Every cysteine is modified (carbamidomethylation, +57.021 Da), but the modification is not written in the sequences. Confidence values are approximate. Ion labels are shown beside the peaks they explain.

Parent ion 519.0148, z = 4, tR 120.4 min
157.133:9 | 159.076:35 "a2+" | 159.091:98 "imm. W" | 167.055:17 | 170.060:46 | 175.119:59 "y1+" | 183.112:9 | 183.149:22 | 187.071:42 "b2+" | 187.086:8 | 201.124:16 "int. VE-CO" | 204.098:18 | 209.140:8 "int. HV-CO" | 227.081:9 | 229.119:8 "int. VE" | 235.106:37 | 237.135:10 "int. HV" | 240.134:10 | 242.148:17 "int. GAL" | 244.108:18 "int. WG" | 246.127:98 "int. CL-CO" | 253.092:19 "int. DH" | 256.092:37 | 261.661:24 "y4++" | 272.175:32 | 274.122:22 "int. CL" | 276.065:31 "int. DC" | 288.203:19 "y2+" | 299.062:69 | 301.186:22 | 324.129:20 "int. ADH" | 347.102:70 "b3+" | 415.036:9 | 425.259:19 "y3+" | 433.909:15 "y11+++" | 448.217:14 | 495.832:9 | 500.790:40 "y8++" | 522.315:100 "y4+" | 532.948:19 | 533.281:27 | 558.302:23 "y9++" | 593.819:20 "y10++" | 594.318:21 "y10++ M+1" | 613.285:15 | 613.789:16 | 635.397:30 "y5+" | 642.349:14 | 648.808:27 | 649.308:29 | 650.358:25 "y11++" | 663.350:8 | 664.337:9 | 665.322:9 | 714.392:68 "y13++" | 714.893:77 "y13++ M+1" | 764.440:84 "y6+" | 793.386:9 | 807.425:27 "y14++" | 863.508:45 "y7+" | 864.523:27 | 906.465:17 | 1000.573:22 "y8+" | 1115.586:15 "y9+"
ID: ADCLWGALADHVELPHLR
ID confidence: 99%
PTMs: only the fixed ones
Molecular formula: C92H141N27O26S
Error: +1.9 ppm
Matched intensity: 67%
Backbone bonds with an ion: 15 of 17
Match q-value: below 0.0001
Source protein: Phosphonate monoester hydrolase, putative (SPOA0390, Q5LKJ1)
Location: 17-34
Species: Ruegeria pomeroyi
Precursor neutral mass: 2072.030 Da
Residues whose order the peaks leave open: A1-D2, G6-A7

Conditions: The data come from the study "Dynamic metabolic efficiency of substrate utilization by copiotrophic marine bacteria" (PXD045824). Organisms in this study: Alteromonas macleodii and Ruegeria pomeroyi DSS-3. Proteolysis: trypsin. Spectrometer: Orbitrap Fusion.